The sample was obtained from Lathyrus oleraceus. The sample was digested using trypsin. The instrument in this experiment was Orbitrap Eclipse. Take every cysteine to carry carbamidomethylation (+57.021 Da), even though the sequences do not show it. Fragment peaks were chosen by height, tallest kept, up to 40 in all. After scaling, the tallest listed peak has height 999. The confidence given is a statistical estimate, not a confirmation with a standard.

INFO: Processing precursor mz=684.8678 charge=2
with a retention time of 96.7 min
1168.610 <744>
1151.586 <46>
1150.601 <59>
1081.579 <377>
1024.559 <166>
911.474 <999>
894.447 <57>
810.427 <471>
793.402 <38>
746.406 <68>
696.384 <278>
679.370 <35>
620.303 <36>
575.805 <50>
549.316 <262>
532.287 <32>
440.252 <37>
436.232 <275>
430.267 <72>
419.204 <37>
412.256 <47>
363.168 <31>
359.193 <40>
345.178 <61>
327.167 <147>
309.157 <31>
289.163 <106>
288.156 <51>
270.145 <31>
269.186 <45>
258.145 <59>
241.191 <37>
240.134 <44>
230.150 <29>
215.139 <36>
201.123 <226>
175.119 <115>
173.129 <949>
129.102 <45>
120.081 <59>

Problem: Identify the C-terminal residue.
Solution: Residue: arginine (R).

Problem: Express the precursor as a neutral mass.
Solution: Multiplying (m/z − 1.00728) by 2 gives a neutral mass of 1367.721 Da.

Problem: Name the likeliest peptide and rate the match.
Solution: SLSGLTNFLFNR
Estimated probability: 99%
Close rivals: none in contention

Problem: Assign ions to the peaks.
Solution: 911.474 y7, 173.129 a2, 1168.610 y10, 810.427 y6, 1081.579 y9, 696.384 y5, 436.232 y3, 549.316 y4, 201.123 b2, 1024.559 y8, 327.167 b4-H2O, 175.119 y1, 289.163 y2, 345.178 b4, 258.145 int(LSG), 1150.601 y10-H2O, 120.081 F immonium, 894.447 y7-NH3, 288.156 b3, 575.805 y10-H2O++, 1151.586 y10-NH3, 240.134 int(LSG-H2O), 359.193 int(SGLT), 793.402 y6-NH3, 440.252 b5-H2O, 419.204 y3-NH3, 215.139 int(LT), 532.287 y4-NH3, 270.145 b3-H2O, 363.168 int(TNF)

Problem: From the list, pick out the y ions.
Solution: y1, y2, y3, y4, y5, y6, y7, y8, y9 and y10.

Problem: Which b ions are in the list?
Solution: b2, b3 and b4.

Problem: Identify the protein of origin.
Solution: Methionine aminopeptidase (KIW84_024874, A0A9D4YL95, Pisum sativum), residues 49 to 60.